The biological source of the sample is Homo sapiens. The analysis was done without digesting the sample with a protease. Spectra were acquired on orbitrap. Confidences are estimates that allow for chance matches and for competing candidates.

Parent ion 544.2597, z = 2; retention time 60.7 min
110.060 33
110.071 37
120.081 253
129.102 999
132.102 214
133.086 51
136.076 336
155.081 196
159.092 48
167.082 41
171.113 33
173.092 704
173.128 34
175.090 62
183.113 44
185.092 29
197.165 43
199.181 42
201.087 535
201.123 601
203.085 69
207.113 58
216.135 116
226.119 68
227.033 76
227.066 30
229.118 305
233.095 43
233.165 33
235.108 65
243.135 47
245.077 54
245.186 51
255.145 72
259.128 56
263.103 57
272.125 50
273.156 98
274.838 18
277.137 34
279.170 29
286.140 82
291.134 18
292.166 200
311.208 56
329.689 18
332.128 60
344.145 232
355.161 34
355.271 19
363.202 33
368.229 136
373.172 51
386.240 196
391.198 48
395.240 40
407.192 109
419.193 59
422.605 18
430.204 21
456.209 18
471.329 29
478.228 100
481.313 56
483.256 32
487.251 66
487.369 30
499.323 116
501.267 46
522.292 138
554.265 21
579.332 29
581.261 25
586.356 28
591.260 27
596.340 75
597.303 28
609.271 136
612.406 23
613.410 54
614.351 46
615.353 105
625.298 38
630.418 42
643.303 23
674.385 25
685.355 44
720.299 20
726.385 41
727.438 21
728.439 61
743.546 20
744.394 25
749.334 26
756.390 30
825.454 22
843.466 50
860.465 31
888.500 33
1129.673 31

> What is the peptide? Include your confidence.
AEMAYKDFL (confidence 0.99)

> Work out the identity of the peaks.
120.08: immonium F; 132.10: y_1; 136.08: immonium Y; 173.09: a_2; 201.09: b_2; 279.17: y_2; 332.13: b_3; 363.20: int(AYK); 391.20: int(KDF); 407.19: int(YKD); 478.23: int(AYKD); 522.29: y_4; 685.36: y_5; 756.39: y_6

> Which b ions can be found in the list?
b2 and b3.

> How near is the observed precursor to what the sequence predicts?
We calculate m/z 544.2601, so the error is -0.7 ppm.